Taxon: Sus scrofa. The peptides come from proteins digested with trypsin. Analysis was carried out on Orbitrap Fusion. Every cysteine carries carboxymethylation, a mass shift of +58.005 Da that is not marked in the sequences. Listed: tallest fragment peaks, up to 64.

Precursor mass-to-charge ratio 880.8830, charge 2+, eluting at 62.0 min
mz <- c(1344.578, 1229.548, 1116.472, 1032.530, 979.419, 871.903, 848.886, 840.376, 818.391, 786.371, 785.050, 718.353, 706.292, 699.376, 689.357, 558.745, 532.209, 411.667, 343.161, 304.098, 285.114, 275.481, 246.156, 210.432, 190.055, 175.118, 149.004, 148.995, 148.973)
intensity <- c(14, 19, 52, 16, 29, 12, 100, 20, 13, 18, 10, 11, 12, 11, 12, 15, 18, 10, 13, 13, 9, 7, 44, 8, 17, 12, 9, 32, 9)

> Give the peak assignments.
| m/z | ion |
|---|---|
| 175.118 | y1 +R |
| 246.156 | y2 +A |
| 689.357 | y6 |
| 818.391 | y7 +E |
| 979.419 | y8 +C |
| 1116.472 | y9 +H |
| 558.745 | y9²⁺ |
| 1229.548 | y10 +I |
| 1344.578 | y11 +D |
| 786.371 | y13²⁺ +NL |
| 190.055 | b1 +(+42.01)-M(+15.99) |
| 304.098 | b2 +N |
| 532.209 | b4 +LD |
| 718.353 | b6-CH4SO |
| 848.886 | prec-CH4SO²⁺ |
| 343.161 | int(NLD) |

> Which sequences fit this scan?
(+42.01)-M(+15.99)NLDIHCEQLSDAR (near certain, 99%)